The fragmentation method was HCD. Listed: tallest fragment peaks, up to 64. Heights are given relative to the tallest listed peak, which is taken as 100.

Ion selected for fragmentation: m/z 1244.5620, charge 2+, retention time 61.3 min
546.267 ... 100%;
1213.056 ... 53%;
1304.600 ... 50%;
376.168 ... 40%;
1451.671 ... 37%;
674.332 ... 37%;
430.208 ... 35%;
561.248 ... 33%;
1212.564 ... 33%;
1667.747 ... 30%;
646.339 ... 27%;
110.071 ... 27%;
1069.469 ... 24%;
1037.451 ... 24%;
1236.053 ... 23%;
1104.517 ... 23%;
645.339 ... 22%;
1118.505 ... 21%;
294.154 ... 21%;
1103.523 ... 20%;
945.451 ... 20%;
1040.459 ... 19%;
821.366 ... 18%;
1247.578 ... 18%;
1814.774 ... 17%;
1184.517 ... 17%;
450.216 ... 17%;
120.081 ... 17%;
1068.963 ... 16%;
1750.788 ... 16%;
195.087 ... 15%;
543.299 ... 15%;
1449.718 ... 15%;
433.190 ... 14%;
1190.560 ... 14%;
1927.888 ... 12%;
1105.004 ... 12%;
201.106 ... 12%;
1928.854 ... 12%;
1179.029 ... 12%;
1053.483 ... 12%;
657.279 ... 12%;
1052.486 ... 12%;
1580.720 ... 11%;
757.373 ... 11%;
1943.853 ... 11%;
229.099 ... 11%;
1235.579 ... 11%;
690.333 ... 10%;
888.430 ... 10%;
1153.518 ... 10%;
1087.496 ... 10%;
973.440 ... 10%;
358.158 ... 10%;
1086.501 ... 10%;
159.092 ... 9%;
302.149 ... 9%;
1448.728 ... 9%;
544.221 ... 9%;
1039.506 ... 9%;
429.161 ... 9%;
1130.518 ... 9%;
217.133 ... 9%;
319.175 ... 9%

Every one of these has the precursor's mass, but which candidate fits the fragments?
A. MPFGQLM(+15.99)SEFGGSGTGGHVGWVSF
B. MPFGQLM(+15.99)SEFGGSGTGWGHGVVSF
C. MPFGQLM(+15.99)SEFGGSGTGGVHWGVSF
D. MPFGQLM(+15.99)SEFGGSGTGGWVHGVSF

Answer: D, MPFGQLM(+15.99)SEFGGSGTGGWVHGVSF. Looking at matched b and y ions, we get 23 for A, 24 for B, 24 for C and 26 for D.

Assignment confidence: near certain, 99%
Interpreted peaks:
y5+ 546.27
precursor-CH4SO++ isotope 1213.06
y14+ 1304.60
b3+ 376.17
y15+ 1451.67
b6+ 674.33
int(PFGQ) 430.21
b5+ 561.25
precursor-CH4SO++ 1212.56
y17+ 1667.75
a6+ 646.34
immonium H 110.07
b21++ isotope 1069.47
b9+ 1037.45
precursor-NH3++ 1236.05
y11+ isotope 1104.52
y6+ 645.34
b22++ 1118.51
int(VHG) 294.15
y11+ 1103.52
y9+ 945.45
b20++ 1040.46
b7+ 821.37
y13+ 1247.58
y18+ 1814.77
b10+ 1184.52
immonium F 120.08
b21++ 1068.96
y18-CH4SO+ 1750.79
int(HG) 195.09
b4+ 433.19
y12+ 1190.56
y19+ 1927.89
a2+ 201.11
y23++ 1179.03
y16+ 1580.72
b7-CH4SO+ 757.37
b2+ 229.10
y8+ 888.43
b23-NH3++ 1153.52
b9-CH4SO+ 973.44
b3-H2O+ 358.16
immonium W 159.09
int(PFG) 302.15
b5-NH3+ 544.22
y22++ 1130.52